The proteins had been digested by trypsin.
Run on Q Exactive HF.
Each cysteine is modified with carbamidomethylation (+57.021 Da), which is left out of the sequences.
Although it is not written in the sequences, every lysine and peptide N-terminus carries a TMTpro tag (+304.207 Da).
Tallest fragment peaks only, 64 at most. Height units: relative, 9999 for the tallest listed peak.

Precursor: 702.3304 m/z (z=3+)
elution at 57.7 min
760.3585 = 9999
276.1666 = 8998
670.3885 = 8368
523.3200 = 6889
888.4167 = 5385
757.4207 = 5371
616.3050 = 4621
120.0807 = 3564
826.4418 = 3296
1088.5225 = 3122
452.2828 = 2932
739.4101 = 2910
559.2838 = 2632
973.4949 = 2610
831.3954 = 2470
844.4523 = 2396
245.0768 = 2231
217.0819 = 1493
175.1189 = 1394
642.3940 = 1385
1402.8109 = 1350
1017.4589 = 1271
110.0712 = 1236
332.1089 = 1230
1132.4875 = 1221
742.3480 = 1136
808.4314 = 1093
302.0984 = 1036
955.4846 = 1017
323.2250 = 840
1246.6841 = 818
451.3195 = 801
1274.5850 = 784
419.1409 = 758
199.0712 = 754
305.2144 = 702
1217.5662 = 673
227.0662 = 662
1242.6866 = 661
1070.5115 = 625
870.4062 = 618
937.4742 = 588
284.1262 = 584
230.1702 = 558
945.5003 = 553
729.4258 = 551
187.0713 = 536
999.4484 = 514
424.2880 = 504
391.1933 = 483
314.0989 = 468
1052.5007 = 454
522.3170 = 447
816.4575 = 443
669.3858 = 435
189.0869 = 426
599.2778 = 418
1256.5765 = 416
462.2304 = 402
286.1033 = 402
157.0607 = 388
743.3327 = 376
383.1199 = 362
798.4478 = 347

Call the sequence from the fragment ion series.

The precursor at m/z 702.3304, charge 3+, has a neutral mass of 2103.969 Da.

The y ladder begins at 19.018 (water plus a proton) and is read from the C-terminus:
y1 175.1189: +156.1011 = R
y2 276.1666: +101.0477 = T
y3 391.1933: +115.0267 = D
y4 462.2304: +71.0371 = A
y5 559.2838: +97.0534 = P
y6 616.3050: +57.0212 = G
y8 760.3585: +144.0535 = possibly G + S
y9 831.3954: +71.0369 = A
y10 888.4167: +57.0213 = G
y11 1017.4589: +129.0422 = E
y12 1132.4875: +115.0286 = D
Final y -> MH+: 972.49 = a stretch that the mass alone does not identify

b series, read from the N-terminus, beginning at a proton (1.007):
b1 452.2828: +451.2755 = F with the terminal +304.21
b2 523.3200: +71.0372 = A
b3 670.3885: +147.0685 = F
b4 757.4207: +87.0322 = S
b5 844.4523: +87.0316 = S
b6 973.4949: +129.0426 = E
b7 1088.5225: +115.0276 = D
b8 1217.5662: +129.0437 = E
b9 1274.5850: +57.0188 = G

From these steps alone: FAFSSEDEGA<144.0535>GPADTR.

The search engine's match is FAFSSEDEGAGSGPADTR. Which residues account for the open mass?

- GS: calculated 144.053, observed 144.0535
The whole peptide comes to 2103.967 Da, against 2103.969 measured.

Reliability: 0.99
Interpreted peaks: 175.12 (y1), 276.17 (y2), 391.19 (y3), 462.23 (y4), 559.28 (y5), 616.31 (y6), 760.36 (y8), 831.40 (y9), 888.42 (y10), 1017.46 (y11), 1132.49 (y12), 452.28 (b1), 523.32 (b2), 670.39 (b3), 757.42 (b4), 844.45 (b5), 973.49 (b6), 1088.52 (b7), 1217.57 (b8), 1274.59 (b9), 599.28 (y6-17), 742.35 (y8-18), 743.33 (y8-17), 870.41 (y10-18), 999.45 (y11-18), 739.41 (b4-18), 826.44 (b5-18), 955.48 (b6-18), 1070.51 (b7-18), 1256.58 (b9-18), 424.29 (a1), 642.39 (a3), 729.43 (a4), 816.46 (a5), 945.50 (a6), 187.07 (int EG), 189.09 (int SE-28), 199.07 (int SE-18), 217.08 (int SE), 227.07 (int ED-18), 245.08 (int ED), 284.13 (int PAD), 302.10 (int DEG), 314.10 (int SED-18), 332.11 (int SED), 419.14 (int SSED), 120.08 (imm F), 305.21 (cleaved tag)